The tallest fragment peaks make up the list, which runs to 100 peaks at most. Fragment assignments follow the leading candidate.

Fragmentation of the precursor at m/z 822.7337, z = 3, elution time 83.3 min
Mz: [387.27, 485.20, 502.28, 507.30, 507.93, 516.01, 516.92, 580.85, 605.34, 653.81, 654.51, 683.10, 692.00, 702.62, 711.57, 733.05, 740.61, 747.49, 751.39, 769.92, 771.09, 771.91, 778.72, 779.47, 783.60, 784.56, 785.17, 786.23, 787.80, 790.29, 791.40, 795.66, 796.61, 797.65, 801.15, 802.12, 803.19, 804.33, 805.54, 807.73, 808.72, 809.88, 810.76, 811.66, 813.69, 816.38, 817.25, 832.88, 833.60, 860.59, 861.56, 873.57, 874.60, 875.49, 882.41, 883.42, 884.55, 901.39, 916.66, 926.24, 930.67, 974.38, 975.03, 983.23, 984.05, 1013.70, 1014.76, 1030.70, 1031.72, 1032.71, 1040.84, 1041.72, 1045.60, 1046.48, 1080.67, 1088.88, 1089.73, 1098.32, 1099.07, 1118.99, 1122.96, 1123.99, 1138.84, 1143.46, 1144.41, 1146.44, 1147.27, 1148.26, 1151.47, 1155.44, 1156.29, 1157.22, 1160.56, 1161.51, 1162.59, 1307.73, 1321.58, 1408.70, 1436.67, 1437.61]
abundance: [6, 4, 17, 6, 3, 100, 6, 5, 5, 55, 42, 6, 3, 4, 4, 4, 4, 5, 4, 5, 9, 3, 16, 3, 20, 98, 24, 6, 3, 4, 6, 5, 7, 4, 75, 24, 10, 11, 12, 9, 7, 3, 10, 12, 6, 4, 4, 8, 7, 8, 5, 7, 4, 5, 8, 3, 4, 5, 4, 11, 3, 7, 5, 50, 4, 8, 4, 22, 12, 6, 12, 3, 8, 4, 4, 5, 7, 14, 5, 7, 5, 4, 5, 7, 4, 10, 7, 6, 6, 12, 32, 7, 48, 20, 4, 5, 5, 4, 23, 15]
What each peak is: y4 = 747.49; y6 +PW = 1030.70; y6^2+ = 516.01; y9^2+ +DFE = 711.57; y11^2+ +GS = 783.60; y12^2+ +V = 832.88; y13^2+ +V = 882.41; y14^2+ +S = 926.24; y15^2+ +N = 983.23; y16^2+ +D = 1040.84; y17^2+ +D = 1098.32; y18^3+ +R = 784.56; b3 +DRD = 387.27; b4 +D = 502.28; b8 = 901.39; b10 +GS = 1045.60; b11 +D = 1160.56; b12 +F = 1307.73; b12^2+ = 654.51; b13 +E = 1436.67; b15^2+ +PW = 860.59; b18^2+ +TNK(tmt) = 1146.44; b4-17 = 485.20; y6 M+1 = 1031.72; b10 M+1 = 1046.48; b11 M+1 = 1161.51; b13 M+1 = 1437.61
Rank 1: DRDDNSVVGSDFEPWTNK(tmt)R (0.99)
Modified residues: a TMT 6/10/11-plex tag on K18
Formula: C102[13C]4H161N30[15N]O37
Mass error: +0.8 ppm
Backbone bonds with an ion: 14 of 18
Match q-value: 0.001

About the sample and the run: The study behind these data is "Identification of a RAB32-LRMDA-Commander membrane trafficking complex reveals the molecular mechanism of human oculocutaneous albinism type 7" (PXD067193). Biological source: Homo sapiens. Sample conditions: material: GFP-trap pulldown from cultured cells; treatment: GFP-trap pull-down; method: TMT 10plex, high-pH fractionated, SPS-MS3, Proteome Discoverer result file. The enzyme used for digestion was trypsin. The technique used to fragment the peptides was CID. MS2 resolution: low (0.5 m/z tolerance).